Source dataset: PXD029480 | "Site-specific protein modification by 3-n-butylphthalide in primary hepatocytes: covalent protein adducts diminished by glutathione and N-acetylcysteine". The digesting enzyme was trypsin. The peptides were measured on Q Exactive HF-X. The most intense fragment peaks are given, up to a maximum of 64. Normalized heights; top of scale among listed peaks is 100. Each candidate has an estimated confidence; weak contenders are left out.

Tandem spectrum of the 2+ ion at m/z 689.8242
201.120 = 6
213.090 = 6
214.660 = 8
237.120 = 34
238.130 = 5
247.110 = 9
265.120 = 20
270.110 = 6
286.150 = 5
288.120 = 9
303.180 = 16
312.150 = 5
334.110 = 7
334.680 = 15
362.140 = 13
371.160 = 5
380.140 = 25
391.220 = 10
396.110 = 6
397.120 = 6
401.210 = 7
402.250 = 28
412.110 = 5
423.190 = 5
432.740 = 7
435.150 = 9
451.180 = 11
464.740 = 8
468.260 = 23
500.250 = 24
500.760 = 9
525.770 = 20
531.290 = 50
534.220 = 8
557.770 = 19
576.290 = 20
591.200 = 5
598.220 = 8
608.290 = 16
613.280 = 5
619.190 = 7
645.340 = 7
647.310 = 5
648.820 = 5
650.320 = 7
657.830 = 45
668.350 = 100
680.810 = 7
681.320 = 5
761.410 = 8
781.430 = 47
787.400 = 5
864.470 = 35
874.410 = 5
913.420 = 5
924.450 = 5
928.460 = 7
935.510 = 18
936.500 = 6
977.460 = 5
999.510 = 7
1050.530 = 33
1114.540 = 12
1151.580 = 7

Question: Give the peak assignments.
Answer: 303.180 = y2; 402.250 = y3; 531.290 = y4; 668.350 = y5; 334.680 = y5²⁺; 781.430 = y6; 391.220 = y6²⁺; 928.460 = y7; 464.740 = y7²⁺; 999.510 = y8; 500.250 = y8²⁺; 1114.540 = y9; 557.770 = y9²⁺; 608.290 = y10²⁺; 265.120 = b2; 380.140 = b3; 451.180 = b4; 598.220 = b5; 286.150 = y2-NH3; 864.470 = y7-CH4SO; 432.740 = y7-CH4SO²⁺; 935.510 = y8-CH4SO; 468.260 = y8-CH4SO²⁺; 1050.530 = y9-CH4SO; 525.770 = y9-CH4SO²⁺; 1151.580 = y10-CH4SO; 247.110 = b2-H2O; 362.140 = b3-H2O; 534.220 = b5-CH4SO; 647.310 = b6-CH4SO; 237.120 = a2; 423.190 = a4; 657.830 = precursor-CH4SO²⁺; 680.810 = precursor-H2O²⁺; 681.320 = precursor-NH3²⁺; 270.110 = internal TDA-H2O; 288.120 = internal TDA; 334.110 = internal DAM(+15.99)

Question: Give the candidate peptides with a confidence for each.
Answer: YTDAM(+15.99)IHEVQR, high, 99%

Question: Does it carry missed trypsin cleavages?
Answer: None present.

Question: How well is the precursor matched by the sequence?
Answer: The theoretical m/z is 689.8246, which gives an error of -0.6 ppm.

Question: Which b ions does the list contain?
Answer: b2, b3, b4 and b5.

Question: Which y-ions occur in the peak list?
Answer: y2, y3, y4, y5, y6, y7, y8, y9 and y10.